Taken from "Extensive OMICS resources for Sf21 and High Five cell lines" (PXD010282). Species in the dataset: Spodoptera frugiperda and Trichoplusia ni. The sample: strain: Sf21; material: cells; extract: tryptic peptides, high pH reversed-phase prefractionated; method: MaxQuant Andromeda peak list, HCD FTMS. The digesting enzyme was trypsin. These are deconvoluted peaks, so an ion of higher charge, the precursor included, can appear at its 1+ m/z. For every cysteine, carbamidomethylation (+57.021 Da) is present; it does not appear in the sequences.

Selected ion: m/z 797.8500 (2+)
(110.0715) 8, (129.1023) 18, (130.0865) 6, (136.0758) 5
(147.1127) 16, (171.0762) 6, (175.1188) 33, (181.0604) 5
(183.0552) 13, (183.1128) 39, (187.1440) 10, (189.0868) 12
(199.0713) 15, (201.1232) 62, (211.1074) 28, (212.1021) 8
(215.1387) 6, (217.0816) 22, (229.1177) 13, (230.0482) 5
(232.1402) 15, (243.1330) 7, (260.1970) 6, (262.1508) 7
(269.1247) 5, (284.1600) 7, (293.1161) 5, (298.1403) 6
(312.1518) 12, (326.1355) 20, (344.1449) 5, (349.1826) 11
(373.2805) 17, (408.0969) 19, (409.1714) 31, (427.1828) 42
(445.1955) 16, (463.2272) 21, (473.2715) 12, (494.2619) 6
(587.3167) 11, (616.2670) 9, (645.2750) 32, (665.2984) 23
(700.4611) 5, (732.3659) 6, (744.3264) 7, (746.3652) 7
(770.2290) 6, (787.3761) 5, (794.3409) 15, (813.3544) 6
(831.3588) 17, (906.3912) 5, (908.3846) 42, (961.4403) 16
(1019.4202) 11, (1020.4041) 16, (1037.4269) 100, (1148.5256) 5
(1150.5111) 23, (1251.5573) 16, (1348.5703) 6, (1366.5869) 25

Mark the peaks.
175.1188: y1+ +R, 262.1508: y2+ +S, 349.1826: y3+ +S, 463.2272: y4+ +N, 665.2984: y5+ +W[Oxidation], 794.3409: y6+ +E, 908.3846: y7+ +N, 1037.4269: y8+ +E, 1150.5111: y9+ +I, 1251.5573: y10+ +T, 1366.5869: y11+ +D, 229.1177: b2+ +EV, 344.1449: b3+ +D, 445.1955: b4+ +T, 1019.4202: y8-H2O+, 1020.4041: y8-NH3+, 1348.5703: y11-H2O+, 211.1074: b2-H2O+, 326.1355: b3-H2O+, 427.1828: b4-H2O+, 201.1232: a2+, 187.1440: internal TI-CO, 189.0868: internal DT-CO, 199.0713: internal DT-H2O, 215.1387: internal TI, 217.0816: internal DT, 243.1330: internal IE

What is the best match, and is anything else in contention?
EVDTIENEW[Oxidation]NSSR
Match probability: 90%

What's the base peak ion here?
The peak at m/z 1037.4269 belongs to y8+, i.e. the last 8 residues (ENEWNSSR), charge 1+.

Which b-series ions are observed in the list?
b2, b3 and b4.

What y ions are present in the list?
y1, y2, y3, y4, y5, y6, y7, y8, y9, y10 and y11.

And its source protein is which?
ATP synthase subunit b (LOC118277946, A0A9R0DGW0, Spodoptera frugiperda), residues 121 to 133; the same sequence is also encoded elsewhere (other genes: 1).